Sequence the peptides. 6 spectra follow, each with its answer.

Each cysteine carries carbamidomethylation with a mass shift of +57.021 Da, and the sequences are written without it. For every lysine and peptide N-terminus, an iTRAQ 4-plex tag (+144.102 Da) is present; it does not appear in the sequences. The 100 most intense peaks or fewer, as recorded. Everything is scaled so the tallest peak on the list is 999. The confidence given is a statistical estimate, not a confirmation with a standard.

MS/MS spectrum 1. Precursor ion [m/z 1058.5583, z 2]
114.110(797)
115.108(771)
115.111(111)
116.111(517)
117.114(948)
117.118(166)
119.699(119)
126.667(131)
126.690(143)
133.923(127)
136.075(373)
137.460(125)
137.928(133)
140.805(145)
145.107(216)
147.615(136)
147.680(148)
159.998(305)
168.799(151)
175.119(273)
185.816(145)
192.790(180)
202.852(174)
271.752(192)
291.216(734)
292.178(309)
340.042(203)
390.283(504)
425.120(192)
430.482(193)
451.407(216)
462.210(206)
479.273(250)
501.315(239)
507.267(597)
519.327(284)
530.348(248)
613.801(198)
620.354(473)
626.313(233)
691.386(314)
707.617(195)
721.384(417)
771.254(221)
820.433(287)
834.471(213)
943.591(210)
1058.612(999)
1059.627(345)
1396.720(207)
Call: FSQLAEAYEVLSDEVK
Match probability: 99%
Matched intensity: 55% | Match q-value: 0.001
Fragment assignments: 117.114 (tag reporter), 114.110 (tag reporter), 115.108 (tag reporter), 291.216 (y1), 507.267 (b3), 116.111 (tag reporter), 390.283 (y2), 620.354 (b4), 721.384 (y5), 136.075 (imm Y), 691.386 (b5), 292.178 (b1), 820.433 (b6), 519.327 (y3), 479.273 (a3), 501.315 (y3-18), 834.471 (y6), 117.118 (tag reporter), 115.111 (tag reporter)

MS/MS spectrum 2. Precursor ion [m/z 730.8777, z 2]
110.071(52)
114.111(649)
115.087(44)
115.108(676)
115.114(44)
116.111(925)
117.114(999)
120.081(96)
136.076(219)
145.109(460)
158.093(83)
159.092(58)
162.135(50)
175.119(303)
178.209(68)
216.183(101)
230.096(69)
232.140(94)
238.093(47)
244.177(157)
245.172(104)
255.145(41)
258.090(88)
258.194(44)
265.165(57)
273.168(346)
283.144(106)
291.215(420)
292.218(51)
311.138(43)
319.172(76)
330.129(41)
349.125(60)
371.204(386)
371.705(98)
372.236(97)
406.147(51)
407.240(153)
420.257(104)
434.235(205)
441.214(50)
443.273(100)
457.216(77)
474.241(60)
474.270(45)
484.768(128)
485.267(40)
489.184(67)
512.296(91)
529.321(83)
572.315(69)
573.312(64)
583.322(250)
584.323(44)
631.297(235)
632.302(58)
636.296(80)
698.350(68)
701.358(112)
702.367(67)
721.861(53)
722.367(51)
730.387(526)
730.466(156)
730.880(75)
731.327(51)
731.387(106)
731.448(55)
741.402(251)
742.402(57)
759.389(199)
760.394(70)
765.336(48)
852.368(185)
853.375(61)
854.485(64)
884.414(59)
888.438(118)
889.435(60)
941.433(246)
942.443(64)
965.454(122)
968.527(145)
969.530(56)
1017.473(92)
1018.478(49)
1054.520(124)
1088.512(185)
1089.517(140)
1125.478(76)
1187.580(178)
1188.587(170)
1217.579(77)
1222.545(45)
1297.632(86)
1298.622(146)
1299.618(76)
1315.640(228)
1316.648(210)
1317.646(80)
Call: VYIGGEDYEK
Match probability: 98%
Matched intensity: 42% | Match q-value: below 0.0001
Fragment assignments: 117.114 (tag reporter), 116.111 (tag reporter), 115.108 (tag reporter), 114.111 (tag reporter), 145.109 (cleaved tag), 291.215 (y1), 583.322 (y3), 941.433 (y7), 136.076 (imm Y), 244.177 (b1), 407.240 (b2), 1054.520 (y8), 731.387 (precursor^2 isotope), 420.257 (y2), 216.183 (a1), 1217.579 (y9), 730.880 (precursor^2), 698.350 (y4), 942.443 (y7 isotope), 884.414 (y6), 292.218 (y1 isotope), 584.323 (y3 isotope), 115.114 (tag reporter)
Another precursor seems to contribute: QVAEEWVNQGR, 2+, precursor 730.37. Ions: 175.119 (y1), 232.140 (y2), 372.236 (b2), 443.273 (b3), 474.241 (y4), 572.315 (b4), 573.312 (y5), 701.358 (b5), 759.389 (y6), 888.438 (y7), 1017.473 (y8), 1088.512 (y9), 1187.580 (y10)

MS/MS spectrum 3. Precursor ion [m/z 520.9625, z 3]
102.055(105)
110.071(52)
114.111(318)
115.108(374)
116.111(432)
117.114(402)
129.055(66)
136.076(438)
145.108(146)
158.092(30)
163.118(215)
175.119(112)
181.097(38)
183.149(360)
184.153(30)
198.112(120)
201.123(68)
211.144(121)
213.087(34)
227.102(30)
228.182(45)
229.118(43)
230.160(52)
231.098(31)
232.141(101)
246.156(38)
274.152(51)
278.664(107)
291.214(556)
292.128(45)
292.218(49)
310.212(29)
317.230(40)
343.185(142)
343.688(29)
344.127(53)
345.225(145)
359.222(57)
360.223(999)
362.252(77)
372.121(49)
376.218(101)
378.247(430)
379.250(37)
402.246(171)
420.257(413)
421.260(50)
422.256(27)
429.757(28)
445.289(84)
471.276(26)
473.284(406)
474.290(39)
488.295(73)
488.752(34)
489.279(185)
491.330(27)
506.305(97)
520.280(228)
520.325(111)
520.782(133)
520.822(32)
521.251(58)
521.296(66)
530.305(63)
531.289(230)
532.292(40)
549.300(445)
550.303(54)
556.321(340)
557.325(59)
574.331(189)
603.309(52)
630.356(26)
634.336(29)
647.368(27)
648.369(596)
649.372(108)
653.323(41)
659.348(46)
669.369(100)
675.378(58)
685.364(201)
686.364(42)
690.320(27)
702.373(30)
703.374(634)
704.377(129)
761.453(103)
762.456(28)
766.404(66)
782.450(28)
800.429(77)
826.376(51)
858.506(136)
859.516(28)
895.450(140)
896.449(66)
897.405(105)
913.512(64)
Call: SLQTEPIVEEK
Match probability: 99%
Matched intensity: 60% | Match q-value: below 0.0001
Fragment assignments: 703.374 (b5), 648.369 (y4), 291.214 (y1), 549.300 (y3), 116.111 (tag reporter), 420.257 (y2), 473.284 (b3), 117.114 (tag reporter), 115.108 (tag reporter), 183.149 (int(PI-28)), 556.321 (b4-18), 114.111 (tag reporter), 531.289 (y3-18), 685.364 (b5-18), 574.331 (b4), 402.246 (y2-18), 145.108 (cleaved tag), 345.225 (b2), 858.506 (y6), 704.377 (b5 isotope), 211.144 (int(PI)), 649.372 (y4 isotope), 102.055 (imm E), 761.453 (y5), 232.141 (b1), 445.289 (a3), 800.429 (b6), 201.123 (int(VE-28)), 913.512 (b7), 557.325 (b4-18 isotope), 675.378 (a5), 550.303 (y3 isotope), 421.260 (y2 isotope), 292.218 (y1 isotope), 229.118 (int(VE)), 686.364 (b5-18 isotope), 532.292 (y3-18 isotope), 317.230 (a2), 474.290 (b3 isotope), 213.087 (int(TE-18)), 231.098 (int(TE)), 227.102 (int(EP)), 184.153 (int(PI-28) isotope), 310.212 (int(PIV)), 859.516 (y6 isotope), 429.757 (y6^2), 762.456 (y5 isotope), 630.356 (y4-18)

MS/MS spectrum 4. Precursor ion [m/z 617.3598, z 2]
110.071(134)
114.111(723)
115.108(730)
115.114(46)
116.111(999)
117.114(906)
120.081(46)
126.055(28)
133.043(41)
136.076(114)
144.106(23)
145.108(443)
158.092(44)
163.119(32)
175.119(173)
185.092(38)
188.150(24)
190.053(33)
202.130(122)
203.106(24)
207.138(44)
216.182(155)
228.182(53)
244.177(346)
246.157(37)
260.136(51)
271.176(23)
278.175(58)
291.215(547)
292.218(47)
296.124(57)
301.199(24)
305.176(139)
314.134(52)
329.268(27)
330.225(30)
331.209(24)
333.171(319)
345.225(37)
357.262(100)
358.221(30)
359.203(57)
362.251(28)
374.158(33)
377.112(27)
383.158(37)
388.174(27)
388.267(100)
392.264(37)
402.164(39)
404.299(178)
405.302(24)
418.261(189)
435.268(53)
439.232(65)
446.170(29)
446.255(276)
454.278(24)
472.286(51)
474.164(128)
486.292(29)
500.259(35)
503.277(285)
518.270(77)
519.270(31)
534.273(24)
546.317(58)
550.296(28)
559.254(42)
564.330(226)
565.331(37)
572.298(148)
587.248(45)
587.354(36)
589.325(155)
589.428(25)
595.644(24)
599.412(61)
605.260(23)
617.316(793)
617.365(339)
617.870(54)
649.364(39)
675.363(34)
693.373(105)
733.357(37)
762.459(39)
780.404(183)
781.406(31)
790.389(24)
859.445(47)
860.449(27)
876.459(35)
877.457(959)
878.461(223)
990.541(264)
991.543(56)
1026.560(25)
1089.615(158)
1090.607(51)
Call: VLPSECIK
Match probability: 99%
Matched intensity: 60% | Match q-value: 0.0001
Fragment assignments: 116.111 (tag reporter), 877.457 (y6), 117.114 (tag reporter), 115.108 (tag reporter), 114.111 (tag reporter), 291.215 (y1), 145.108 (cleaved tag), 244.177 (b1), 990.541 (y7), 564.330 (y3), 878.461 (y6 isotope), 780.404 (y5), 404.299 (y2), 216.182 (a1), 474.164 (int(PSEC)), 693.373 (y4), 357.262 (b2), 439.232 (y6^2), 546.317 (y3-18), 296.124 (int(PSE-18)), 991.543 (y7 isotope), 314.134 (int(PSE)), 292.218 (y1 isotope), 859.445 (y6-18), 115.114 (tag reporter), 587.248 (int(PSECI)), 133.043 (imm C(cam)), 565.331 (y3 isotope), 675.363 (y4-18), 781.406 (y5 isotope), 860.449 (y6-18 isotope), 377.112 (int(SEC)), 329.268 (a2), 405.302 (y2 isotope)

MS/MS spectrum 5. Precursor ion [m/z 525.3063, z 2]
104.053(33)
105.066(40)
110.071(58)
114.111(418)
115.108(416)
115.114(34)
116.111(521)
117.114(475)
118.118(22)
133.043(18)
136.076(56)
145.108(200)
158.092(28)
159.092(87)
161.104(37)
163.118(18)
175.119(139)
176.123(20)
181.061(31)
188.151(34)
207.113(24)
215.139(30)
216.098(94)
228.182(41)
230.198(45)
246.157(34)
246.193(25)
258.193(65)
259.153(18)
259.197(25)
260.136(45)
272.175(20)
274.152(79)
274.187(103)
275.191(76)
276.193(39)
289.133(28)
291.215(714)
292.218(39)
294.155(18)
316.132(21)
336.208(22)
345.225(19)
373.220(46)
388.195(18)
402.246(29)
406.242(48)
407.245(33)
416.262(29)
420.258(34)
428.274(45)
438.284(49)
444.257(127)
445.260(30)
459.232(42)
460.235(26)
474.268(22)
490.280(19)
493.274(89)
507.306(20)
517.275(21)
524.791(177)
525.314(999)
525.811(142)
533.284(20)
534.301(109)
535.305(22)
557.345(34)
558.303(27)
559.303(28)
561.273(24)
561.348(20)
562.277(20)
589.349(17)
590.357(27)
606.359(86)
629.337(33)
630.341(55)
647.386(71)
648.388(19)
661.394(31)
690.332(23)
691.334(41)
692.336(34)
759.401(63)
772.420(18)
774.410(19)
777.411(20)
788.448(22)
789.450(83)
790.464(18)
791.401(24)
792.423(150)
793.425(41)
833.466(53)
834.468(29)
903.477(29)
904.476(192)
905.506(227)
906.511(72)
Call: LGELSDK
Match probability: 99%
Matched intensity: 47% | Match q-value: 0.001
Fragment assignments: 291.215 (y1), 116.111 (tag reporter), 117.114 (tag reporter), 114.111 (tag reporter), 115.108 (tag reporter), 145.108 (cleaved tag), 792.423 (y6), 444.257 (b3), 274.187 (y1-17), 493.274 (y3), 606.359 (y4), 258.193 (b1), 759.401 (b6), 406.242 (y2), 230.198 (a1), 793.425 (y6 isotope), 292.218 (y1 isotope), 557.345 (b4), 115.114 (tag reporter), 445.260 (b3 isotope), 416.262 (a3), 259.197 (b1 isotope), 118.118 (tag reporter isotope), 774.410 (y6-18)

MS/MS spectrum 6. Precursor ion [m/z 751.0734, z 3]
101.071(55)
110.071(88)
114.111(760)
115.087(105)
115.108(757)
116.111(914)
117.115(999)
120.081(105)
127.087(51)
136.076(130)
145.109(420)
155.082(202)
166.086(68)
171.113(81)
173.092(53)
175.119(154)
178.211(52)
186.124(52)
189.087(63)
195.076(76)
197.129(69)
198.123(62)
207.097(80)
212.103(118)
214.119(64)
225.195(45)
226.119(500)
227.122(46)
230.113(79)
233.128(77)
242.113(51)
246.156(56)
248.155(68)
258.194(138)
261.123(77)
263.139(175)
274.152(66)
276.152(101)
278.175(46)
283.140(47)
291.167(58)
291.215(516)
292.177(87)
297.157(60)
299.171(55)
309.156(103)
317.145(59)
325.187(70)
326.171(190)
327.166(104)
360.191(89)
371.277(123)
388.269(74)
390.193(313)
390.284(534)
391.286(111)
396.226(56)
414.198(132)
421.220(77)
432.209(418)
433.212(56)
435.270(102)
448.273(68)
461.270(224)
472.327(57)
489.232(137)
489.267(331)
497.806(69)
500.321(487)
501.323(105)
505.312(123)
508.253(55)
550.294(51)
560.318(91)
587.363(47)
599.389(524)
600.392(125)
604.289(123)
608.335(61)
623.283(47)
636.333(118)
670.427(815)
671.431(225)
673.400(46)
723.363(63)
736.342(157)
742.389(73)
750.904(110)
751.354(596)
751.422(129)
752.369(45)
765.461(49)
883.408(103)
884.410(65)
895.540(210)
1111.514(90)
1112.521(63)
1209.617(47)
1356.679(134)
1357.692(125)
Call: IIEVAPQVATQNVNPTPGATS
Match probability: 99%
Matched intensity: 54% | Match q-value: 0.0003
Fragment assignments: 117.115 (tag reporter), 116.111 (tag reporter), 670.427 (b5), 114.111 (tag reporter), 115.108 (tag reporter), 599.389 (b4), 226.119 (int(PGA)), 500.321 (b3), 145.109 (cleaved tag), 432.209 (y5), 671.431 (b5 isotope), 895.540 (b7), 258.194 (b1), 1356.679 (y14), 414.198 (y5-18), 1357.692 (y14 isotope), 600.392 (b4 isotope), 371.277 (b2), 212.103 (int(GAT-18)), 501.323 (b3 isotope), 327.166 (int(TPGA)), 207.097 (y2), 230.113 (int(GAT)), 325.187 (int(PQV)), 189.087 (y2-18), 297.157 (int(APQ)), 317.145 (y4-18), 472.327 (a3), 433.212 (y5 isotope), 396.226 (int(VAPQ)), 299.171 (int(QVA)), 101.071 (imm Q), 227.122 (int(PGA) isotope)

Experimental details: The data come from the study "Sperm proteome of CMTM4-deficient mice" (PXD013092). The sample under study is from Mus musculus. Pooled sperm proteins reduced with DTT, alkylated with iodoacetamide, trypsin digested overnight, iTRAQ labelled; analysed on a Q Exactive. Experimental condition: material: sperm; itraq mix: Cmtm4 knockout and wild type. Digestion of the proteins employed trypsin. The data come from Q Exactive.